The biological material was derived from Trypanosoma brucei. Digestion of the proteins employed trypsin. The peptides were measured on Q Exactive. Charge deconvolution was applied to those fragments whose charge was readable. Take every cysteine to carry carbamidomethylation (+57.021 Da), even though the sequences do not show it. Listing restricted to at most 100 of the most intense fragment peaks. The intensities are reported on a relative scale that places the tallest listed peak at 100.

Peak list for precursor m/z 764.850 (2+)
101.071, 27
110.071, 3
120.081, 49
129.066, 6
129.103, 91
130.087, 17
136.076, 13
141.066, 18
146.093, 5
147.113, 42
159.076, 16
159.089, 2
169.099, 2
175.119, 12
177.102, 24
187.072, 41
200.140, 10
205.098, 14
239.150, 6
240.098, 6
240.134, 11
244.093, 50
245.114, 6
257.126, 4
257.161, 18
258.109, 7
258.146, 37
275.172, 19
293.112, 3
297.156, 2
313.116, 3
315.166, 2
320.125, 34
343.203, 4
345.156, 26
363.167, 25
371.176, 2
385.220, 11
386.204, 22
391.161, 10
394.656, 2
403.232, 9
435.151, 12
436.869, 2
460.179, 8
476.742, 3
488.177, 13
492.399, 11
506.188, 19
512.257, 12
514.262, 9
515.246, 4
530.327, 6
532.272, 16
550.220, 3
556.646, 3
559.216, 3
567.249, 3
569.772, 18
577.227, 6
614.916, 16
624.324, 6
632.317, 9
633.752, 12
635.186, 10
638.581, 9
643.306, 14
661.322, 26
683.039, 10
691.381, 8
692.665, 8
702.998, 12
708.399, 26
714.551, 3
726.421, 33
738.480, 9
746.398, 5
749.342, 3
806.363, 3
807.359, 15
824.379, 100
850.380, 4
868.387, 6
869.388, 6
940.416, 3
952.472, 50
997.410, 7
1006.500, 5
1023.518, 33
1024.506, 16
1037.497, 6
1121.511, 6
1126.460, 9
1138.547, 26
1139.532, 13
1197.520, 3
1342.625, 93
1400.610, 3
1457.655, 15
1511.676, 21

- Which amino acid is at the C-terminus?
  Residue: lysine (K).

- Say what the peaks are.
  - 147.113: y1 +K
- 275.172: y2 +Q
- 403.232: y3 +Q
- 532.272: y4 +E
- 661.322: y5 +E
- 824.379: y6 +Y
- 952.472: y7 +K
- 476.742: y7^2
- 1023.518: y8 +A
- 512.257: y8^2
- 1138.547: y9 +D
- 569.772: y9^2
- 643.306: y10^2 +F
- 1342.625: y11 +G
- 1457.655: y12 +D
- 187.072: b2 +AD
- 244.093: b3 +G
- 391.161: b4 +F
- 506.188: b5 +D
- 577.227: b6 +A
- 868.387: b8 +KY
- 1126.460: b10 +EE
- 129.103: y1-18
- 130.087: y1-17
- 257.161: y2-18
- 258.146: y2-17
- 385.220: y3-18
- 386.204: y3-17
- 514.262: y4-18
- 515.246: y4-17
- 806.363: y6-18
- 807.359: y6-17
- 1006.500: y8-17
- 1121.511: y9-17
- 488.177: b5-18
- 559.216: b6-18
- 850.380: b8-18
- 159.076: a2
- 363.167: a4
- 177.102: int(GF-28)
- 200.140: int(AK)
- 205.098: int(GF)
- 240.098: int(EQ-18)
- 257.126: int(QQ)
- 258.109: int(EQ)
- 293.112: int(YE)
- 315.166: int(DAK)
- 320.125: int(DGF)
- 435.151: int(DGFD)
- 101.071: imm. Q
- 120.081: imm. F
- 136.076: imm. Y
- 869.388: b8 isotope

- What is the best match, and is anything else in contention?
    ADGFDAKYEEQQK (secure, 99%)